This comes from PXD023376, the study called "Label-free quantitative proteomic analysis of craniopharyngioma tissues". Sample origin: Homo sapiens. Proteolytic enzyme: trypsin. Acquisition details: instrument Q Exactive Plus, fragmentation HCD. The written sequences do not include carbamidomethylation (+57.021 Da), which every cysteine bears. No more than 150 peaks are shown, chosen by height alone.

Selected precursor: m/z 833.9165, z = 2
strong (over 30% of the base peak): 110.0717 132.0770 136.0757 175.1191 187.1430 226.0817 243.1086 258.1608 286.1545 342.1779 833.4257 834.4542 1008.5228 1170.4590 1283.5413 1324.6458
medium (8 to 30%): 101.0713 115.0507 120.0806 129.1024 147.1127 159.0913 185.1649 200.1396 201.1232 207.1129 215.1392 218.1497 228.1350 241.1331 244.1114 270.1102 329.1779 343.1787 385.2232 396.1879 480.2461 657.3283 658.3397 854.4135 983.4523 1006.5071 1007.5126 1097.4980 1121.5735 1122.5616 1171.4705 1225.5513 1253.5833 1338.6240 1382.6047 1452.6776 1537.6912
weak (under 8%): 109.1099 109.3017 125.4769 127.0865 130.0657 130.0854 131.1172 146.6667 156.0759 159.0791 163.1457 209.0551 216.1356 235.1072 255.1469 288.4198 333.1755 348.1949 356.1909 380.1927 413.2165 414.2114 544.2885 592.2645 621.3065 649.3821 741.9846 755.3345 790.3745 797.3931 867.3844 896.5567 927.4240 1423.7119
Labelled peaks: y1 at 175.1191, y6 at 797.3931, y7 at 854.4135, y8 at 983.4523, y9 at 1097.4980, y10 at 1225.5513, y11 at 1338.6240, y12 at 1452.6776, b2 at 215.1392, b3 at 329.1779, a2 at 187.1430, Imm-Q at 101.0713, Imm-F at 120.0806
Interpretation: TINLQNEGFTCTIR [confident]
Chemical formula: C70H115N21O24S
Precursor error: +2.4 ppm
Explained intensity: 19%
Bond coverage: 8 of 13
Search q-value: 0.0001
Taxon: Homo sapiens
Neutral mass: 1665.818 Da
Probably mixed in: WVVIGDENYGEGSSR, charge 2, m/z 834.38; its peaks: b2 at 286.1545, b3 at 385.2232, y6 at 592.2645, y11 at 1170.4590, y12 at 1283.5413, y13 at 1382.6047